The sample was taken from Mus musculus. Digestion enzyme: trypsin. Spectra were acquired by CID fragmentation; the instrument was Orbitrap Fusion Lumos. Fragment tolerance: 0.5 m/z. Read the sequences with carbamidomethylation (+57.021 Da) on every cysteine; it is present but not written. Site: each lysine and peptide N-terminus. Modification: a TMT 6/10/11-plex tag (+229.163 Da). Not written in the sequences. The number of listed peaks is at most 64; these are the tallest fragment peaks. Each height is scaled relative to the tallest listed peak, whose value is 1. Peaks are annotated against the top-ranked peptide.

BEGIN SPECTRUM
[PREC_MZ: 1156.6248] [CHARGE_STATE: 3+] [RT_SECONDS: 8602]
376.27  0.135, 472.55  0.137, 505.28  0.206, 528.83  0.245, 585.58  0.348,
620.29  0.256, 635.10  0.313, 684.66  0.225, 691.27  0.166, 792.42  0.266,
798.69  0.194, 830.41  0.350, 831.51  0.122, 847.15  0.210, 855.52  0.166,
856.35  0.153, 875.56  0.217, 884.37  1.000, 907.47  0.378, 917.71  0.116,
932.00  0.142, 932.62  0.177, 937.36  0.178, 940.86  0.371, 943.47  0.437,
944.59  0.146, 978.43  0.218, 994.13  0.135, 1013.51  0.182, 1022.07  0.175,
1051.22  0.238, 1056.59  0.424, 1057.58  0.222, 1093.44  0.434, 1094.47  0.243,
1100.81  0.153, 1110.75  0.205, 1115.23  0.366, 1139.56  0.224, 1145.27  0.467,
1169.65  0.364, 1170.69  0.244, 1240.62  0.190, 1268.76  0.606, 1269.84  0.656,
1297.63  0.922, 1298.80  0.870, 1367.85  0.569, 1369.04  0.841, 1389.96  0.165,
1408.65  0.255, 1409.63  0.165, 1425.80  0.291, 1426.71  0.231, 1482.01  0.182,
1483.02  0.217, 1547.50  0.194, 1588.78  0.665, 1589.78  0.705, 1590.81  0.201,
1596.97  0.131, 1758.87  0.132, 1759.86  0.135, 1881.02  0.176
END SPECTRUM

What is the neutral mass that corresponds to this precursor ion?
Taking the proton mass 1.00728 off the m/z and then multiplying by 3 gives 3466.853 Da.

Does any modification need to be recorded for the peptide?
No modifications to list.

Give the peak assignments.
376.27 -> y1 | 505.28 -> y2 | 528.83 -> b7^2 | 620.29 -> b3 | 635.10 -> b9^2 | 691.27 -> y3 | 792.42 -> y4 | 830.41 -> b5 | 831.51 -> b5 iso1 | 855.52 -> b13^2 | 884.37 -> b14^2 | 907.47 -> y5 | 937.36 -> y14^2 | 940.86 -> b15^2 | 943.47 -> b6 | 944.59 -> b6 iso1 | 978.43 -> y6 | 994.13 -> y15^2 | 1022.07 -> b16^2 | 1051.22 -> y16^2 | 1056.59 -> b7 | 1057.58 -> b7 iso1 | 1093.44 -> y7 | 1094.47 -> y7 iso1 | 1100.81 -> y17^2 | 1169.65 -> b8 | 1170.69 -> b8 iso1 | 1240.62 -> y8 | 1268.76 -> b9 | 1297.63 -> y9 | 1298.80 -> y9 iso1 | 1367.85 -> b10 | 1408.65 -> y10-NH3 | 1409.63 -> y10-NH3 iso1 | 1482.01 -> b11 or b24^2 | 1588.78 -> y11 | 1589.78 -> y11 iso1 | 1758.87 -> y13 | 1759.86 -> y13 iso1

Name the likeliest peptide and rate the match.
YNLPIILLVVNNNGIYQGFDADTWEK
Reliability: almost certain, 99%
Also possible: none in contention

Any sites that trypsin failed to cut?
No missed sites.

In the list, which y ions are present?
y1, y2, y3, y4, y5, y6, y7, y8, y9, y11, y13, y14, y15, y16 and y17.

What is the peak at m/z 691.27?
m/z 691.27 is due to y3, that is, the last 3 residues (WEK), charge 1+.